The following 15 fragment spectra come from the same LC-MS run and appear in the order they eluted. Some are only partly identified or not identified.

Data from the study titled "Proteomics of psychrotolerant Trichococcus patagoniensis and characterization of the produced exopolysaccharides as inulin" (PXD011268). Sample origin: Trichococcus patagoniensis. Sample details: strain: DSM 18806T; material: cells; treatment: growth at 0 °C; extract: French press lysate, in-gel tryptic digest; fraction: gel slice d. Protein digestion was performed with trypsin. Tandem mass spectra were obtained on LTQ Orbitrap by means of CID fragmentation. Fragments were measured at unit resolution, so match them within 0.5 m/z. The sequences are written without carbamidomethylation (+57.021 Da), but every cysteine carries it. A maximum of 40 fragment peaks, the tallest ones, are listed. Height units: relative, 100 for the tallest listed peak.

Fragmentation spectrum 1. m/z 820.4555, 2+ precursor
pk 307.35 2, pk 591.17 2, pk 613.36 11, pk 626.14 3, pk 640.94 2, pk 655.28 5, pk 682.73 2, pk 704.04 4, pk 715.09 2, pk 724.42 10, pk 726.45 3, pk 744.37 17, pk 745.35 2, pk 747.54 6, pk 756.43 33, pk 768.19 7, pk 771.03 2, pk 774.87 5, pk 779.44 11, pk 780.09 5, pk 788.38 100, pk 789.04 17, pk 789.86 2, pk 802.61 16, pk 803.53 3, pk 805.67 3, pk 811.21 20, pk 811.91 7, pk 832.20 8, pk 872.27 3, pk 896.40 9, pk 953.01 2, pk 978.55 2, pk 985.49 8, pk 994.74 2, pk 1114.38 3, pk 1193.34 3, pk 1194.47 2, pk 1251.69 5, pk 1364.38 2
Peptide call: M[+15.9949]KLHELKPAEGSRK
How sure: 99%
Modified residues: oxidation on M1 | Precursor mass error: +5.4 ppm | Explained intensity: 24% | Backbone bonds with an ion: 6 of 13 | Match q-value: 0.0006 | Organism: Trichococcus patagoniensis | Order taken from the database: M1-K2, P8-K14
Fragment matches: 655.28 (b5) | 682.73 (y12^2) | 726.45 (y7-18) | 744.37 (y7) | 745.35 (y7 iso1) | 768.19 (b6) | 811.21 (precursor-18^2) | 872.27 (y8) | 896.40 (b7) | 985.49 (y9) | 1114.38 (y10) | 1251.69 (y11)

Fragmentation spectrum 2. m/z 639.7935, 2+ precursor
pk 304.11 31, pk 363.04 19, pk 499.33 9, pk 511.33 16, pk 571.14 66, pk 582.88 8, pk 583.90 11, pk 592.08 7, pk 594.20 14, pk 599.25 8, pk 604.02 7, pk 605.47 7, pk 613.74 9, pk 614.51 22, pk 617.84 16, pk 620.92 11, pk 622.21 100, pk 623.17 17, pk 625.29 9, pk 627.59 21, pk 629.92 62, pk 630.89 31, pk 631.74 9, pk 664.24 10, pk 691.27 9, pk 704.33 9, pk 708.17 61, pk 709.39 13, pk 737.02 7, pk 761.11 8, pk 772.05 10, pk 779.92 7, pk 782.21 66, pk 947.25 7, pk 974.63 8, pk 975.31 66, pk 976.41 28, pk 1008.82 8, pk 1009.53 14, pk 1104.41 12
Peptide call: unassigned

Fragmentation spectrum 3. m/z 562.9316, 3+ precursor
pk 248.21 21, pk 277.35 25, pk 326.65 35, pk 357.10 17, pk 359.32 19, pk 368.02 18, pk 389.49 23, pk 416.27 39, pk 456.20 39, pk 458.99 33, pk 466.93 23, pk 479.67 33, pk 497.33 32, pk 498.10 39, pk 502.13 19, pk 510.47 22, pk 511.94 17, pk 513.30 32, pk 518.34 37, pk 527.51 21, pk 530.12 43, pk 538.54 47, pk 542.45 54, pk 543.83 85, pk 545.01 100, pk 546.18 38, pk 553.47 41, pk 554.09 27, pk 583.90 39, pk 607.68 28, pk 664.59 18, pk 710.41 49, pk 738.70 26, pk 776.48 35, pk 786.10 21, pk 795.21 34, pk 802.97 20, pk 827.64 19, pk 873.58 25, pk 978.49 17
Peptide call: no peptide assigned

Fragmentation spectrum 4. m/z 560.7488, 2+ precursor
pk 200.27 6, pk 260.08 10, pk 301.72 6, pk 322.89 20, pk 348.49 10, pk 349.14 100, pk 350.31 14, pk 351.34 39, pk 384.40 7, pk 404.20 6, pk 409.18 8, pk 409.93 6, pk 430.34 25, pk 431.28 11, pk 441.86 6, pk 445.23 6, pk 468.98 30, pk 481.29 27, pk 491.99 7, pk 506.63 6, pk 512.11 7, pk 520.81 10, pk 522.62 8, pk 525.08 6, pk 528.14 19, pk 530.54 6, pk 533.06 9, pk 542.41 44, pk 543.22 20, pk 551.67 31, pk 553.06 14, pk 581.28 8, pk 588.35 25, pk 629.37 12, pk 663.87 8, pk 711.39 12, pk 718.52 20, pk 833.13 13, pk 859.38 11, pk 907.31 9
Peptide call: VCCLPSNDR
How sure: 50%
Fragment matches: 260.08 (b2) | 351.34 (y6^2) | 404.20 (y3) | 533.06 (b4) | 551.67 (precursor-18^2) | 588.35 (y5)

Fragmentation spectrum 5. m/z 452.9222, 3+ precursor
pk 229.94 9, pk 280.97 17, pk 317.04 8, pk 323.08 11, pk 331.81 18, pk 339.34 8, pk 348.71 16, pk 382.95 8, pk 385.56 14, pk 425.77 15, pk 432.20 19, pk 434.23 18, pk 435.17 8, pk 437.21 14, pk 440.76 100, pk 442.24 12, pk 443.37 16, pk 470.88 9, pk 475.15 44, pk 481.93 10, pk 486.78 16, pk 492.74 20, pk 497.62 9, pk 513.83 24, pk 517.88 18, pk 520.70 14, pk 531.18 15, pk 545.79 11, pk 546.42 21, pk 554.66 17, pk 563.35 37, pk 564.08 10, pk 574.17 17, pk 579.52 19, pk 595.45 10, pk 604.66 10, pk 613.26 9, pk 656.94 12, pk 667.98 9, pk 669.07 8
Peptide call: SGHVITTSSVAGLK
How sure: 90%
Modified residues: none | Precursor mass error: +2.9 ppm | Explained intensity: 12% | Backbone bonds with an ion: 5 of 13 | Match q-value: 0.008 | Organism: Trichococcus patagoniensis | Order taken from the database: S1-I5, S9-A11, G12-K14
Fragment matches: 317.04 (y3) | 348.71 (b7^2) | 432.20 (y9^2) | 520.70 (b11^2) | 574.17 (y6) | 595.45 (b6)

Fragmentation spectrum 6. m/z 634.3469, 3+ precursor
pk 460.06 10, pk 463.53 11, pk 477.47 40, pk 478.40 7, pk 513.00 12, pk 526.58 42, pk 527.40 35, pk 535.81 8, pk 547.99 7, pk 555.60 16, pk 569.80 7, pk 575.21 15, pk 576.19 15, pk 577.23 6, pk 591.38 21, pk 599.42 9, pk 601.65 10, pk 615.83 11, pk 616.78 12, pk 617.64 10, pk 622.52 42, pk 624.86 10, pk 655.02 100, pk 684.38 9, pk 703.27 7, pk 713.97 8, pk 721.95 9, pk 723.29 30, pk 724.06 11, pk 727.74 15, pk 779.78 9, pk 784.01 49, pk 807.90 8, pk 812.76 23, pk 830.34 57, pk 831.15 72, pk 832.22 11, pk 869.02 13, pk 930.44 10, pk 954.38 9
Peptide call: QITLHPGSHVGAGSEIGIK
How sure: 90%
Modified residues: none | Precursor mass error: +1.2 ppm | Explained intensity: 40% | Backbone bonds with an ion: 7 of 18 | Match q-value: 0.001 | Organism: Trichococcus patagoniensis | Order taken from the database: Q1-I2, P6-H9, G11-A12, G13-K19
Fragment matches: 477.47 (b9-18^2) | 535.81 (b10^2) | 655.02 (y14^2) | 703.27 (y7) | 723.29 (y15^2) | 779.78 (y16^2) | 784.01 (b16-18^2) | 830.34 (y17^2) | 869.02 (b18-18^2) | 930.44 (y10)

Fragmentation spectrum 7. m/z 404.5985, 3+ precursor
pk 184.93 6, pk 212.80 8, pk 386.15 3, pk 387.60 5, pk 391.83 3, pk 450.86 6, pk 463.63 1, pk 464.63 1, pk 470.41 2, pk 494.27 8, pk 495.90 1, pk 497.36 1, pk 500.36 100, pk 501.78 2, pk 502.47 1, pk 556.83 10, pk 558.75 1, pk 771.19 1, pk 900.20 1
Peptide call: VIVEGINIVKK
How sure: 90%
Modified residues: none | Precursor mass error: +7.2 ppm | Explained intensity: 83% | Backbone bonds with an ion: 4 of 10 | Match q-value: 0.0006 | Organism: Trichococcus patagoniensis | Order taken from the database: G5-K11
Fragment matches: 184.93 (a2) | 212.80 (b2) | 386.15 (y7^2) | 450.86 (y8^2) | 500.36 (y9^2) | 556.83 (y10^2) | 771.19 (y7) | 900.20 (y8)

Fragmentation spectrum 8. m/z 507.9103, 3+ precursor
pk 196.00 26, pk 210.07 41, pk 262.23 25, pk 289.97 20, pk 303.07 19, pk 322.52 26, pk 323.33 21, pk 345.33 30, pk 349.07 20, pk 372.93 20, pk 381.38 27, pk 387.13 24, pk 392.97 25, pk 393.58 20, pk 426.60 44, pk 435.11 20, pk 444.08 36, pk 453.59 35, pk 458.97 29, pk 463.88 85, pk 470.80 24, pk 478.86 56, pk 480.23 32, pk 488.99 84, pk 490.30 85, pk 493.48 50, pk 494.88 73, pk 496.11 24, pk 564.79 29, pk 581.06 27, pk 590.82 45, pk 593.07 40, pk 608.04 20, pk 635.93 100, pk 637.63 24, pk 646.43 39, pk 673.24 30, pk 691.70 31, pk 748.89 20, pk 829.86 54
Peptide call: MVDLNAADVEAAM[+15.9949]R
How sure: 90%
Modified residues: oxidation on M13 | Precursor mass error: +8.4 ppm | Explained intensity: 16% | Backbone bonds with an ion: 5 of 13 | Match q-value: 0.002 | Organism: Trichococcus patagoniensis | Order taken from the database: M1-V2, D3-L4, N5-V9, A12-R14
Fragment matches: 349.07 (b7-18^2) | 392.97 (y3) | 458.97 (b4) | 463.88 (y4) | 593.07 (y5) | 646.43 (y12^2)

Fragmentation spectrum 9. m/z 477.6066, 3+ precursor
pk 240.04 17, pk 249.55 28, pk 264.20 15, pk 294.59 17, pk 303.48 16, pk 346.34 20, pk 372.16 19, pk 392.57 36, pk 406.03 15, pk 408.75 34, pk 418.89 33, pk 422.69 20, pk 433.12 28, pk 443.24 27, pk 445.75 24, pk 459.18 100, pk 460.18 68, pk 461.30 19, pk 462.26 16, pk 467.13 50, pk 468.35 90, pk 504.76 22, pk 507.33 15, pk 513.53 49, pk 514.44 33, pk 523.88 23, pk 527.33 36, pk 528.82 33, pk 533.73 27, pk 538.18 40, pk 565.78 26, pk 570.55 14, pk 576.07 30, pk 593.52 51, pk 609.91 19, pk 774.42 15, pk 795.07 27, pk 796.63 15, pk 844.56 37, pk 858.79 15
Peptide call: unidentified

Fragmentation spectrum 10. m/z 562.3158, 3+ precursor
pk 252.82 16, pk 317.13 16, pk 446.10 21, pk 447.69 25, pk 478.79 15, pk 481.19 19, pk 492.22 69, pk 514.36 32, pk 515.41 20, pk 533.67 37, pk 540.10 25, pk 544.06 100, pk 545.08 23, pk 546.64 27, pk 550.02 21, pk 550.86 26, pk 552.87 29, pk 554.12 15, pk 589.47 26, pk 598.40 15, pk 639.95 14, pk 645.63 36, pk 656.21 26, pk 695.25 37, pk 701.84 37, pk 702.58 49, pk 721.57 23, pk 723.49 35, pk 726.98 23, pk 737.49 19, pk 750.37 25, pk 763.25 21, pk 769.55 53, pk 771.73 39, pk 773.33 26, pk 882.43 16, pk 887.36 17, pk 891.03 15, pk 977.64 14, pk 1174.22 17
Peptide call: AAEQKAAQNALESLIK
How sure: 90%
Modified residues: none | Precursor mass error: +5.9 ppm | Explained intensity: 33% | Backbone bonds with an ion: 6 of 15 | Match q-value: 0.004 | Organism: Trichococcus patagoniensis | Order taken from the database: E3-A6, A7-Q8, E12-K16
Fragment matches: 492.22 (b10^2) | 540.10 (b11-18^2) | 544.06 (y10^2) | 589.47 (y5) | 702.58 (y6) | 763.25 (y14-18^2) | 771.73 (y14^2) | 773.33 (y7) | 887.36 (y8)

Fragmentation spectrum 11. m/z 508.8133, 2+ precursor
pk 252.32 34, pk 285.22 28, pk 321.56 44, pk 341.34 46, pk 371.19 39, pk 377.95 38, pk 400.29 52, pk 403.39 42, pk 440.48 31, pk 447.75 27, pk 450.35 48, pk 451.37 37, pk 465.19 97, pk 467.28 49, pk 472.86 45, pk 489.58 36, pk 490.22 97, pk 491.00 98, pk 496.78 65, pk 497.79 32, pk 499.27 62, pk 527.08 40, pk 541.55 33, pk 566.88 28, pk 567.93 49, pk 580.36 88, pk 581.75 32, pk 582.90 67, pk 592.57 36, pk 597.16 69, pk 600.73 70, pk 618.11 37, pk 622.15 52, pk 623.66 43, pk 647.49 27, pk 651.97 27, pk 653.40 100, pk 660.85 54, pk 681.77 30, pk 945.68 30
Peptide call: not identified

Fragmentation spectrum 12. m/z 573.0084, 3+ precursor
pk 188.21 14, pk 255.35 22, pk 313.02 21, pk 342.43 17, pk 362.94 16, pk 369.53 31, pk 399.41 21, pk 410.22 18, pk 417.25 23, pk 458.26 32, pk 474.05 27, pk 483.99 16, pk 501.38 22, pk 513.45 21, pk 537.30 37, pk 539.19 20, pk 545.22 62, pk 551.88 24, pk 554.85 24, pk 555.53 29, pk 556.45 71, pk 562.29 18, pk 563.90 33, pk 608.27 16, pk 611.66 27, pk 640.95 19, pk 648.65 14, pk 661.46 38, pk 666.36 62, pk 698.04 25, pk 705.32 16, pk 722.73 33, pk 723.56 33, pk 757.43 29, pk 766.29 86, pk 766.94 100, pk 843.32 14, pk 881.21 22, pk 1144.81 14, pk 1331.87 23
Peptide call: GKSIGEAISILKFTPR
How sure: 90%
Modified residues: none | Precursor mass error: +5.8 ppm | Explained intensity: 22% | Backbone bonds with an ion: 4 of 15 | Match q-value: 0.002 | Organism: Trichococcus patagoniensis | Order taken from the database: G1-K2, G5-S9, I10-R16
Fragment matches: 666.36 (y12^2) | 722.73 (y13^2) | 757.43 (y14-18^2) | 766.94 (y14^2) | 843.32 (b9) | 1331.87 (y12)

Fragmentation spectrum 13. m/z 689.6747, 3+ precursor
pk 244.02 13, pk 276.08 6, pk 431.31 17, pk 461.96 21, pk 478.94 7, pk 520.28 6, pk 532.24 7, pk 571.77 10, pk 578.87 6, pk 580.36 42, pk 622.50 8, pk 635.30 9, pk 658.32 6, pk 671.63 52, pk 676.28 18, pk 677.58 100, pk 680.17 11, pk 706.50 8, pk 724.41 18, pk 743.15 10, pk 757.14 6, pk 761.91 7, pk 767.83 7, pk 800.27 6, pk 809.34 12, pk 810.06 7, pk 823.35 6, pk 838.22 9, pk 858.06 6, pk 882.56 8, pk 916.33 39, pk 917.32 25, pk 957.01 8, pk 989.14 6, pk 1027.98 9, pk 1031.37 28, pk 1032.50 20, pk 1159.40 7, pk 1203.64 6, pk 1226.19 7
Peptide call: QVSTELVEAAESFGSTGAQR
How sure: 90%
Modified residues: none | Precursor mass error: +5.1 ppm | Explained intensity: 13% | Backbone bonds with an ion: 6 of 19 | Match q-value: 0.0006 | Organism: Trichococcus patagoniensis | Order taken from the database: Q1-E5, L6-A10, E11-S12, G14-S15, G17-R20
Fragment matches: 431.31 (y4) | 520.28 (y10^2) | 532.24 (y5) | 676.28 (y7) | 761.91 (y15^2) | 810.06 (b16-18^2) | 823.35 (y8) | 838.22 (b17-18^2)

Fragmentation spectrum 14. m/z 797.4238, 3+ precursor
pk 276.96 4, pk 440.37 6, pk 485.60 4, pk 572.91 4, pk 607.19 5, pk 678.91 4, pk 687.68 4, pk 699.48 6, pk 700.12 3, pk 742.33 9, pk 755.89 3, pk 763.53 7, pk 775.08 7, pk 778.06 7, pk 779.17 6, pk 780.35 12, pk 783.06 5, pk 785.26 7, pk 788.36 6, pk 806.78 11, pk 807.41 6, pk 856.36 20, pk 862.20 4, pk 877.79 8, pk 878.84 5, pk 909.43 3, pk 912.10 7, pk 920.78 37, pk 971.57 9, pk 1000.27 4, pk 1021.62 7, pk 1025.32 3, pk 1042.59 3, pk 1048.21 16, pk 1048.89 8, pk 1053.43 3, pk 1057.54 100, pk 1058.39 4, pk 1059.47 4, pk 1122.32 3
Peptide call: FEDGTEVTPALLVETGIVKDEK
How sure: 90%
Modified residues: none | Precursor mass error: +9.7 ppm | Explained intensity: 57% | Backbone bonds with an ion: 6 of 21 | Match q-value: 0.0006 | Organism: Trichococcus patagoniensis | Order taken from the database: F1-E2, D3-G4, T8-T15, G16-K22
Fragment matches: 276.96 (b2) | 678.91 (b6) | 742.33 (b14-18^2 or y21-18^3) | 778.06 (b7) | 788.36 (y7) | 806.78 (y15^2) | 856.36 (y16^2) | 877.79 (b17-18^2) | 920.78 (y17^2) | 971.57 (y18^2) | 1057.54 (y20^2)

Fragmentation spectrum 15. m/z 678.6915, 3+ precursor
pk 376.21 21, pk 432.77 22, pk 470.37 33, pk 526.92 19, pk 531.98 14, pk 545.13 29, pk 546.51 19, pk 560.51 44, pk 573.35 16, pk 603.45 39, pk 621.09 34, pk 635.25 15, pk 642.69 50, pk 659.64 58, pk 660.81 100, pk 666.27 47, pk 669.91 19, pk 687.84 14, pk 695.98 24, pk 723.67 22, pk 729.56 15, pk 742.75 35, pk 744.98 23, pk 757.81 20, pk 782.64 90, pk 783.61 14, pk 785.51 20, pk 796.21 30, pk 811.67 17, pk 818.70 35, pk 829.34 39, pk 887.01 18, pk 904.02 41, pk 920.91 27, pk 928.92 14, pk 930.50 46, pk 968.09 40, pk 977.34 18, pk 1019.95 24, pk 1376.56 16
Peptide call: ILSGVPVYPMSDMVEQLR
How sure: 90%
Modified residues: none | Precursor mass error: +9.9 ppm | Explained intensity: 30% | Backbone bonds with an ion: 7 of 17 | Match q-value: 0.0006 | Organism: Trichococcus patagoniensis | Order taken from the database: I1-V5, P6-V7, P9-M10, S11-M13, E15-L17
Fragment matches: 470.37 (b5) | 545.13 (y4) | 603.45 (y10^2) | 666.27 (b7) | 695.98 (b13^2) | 782.64 (y13^2) | 829.34 (b8) | 930.50 (b17^2) | 977.34 (y8)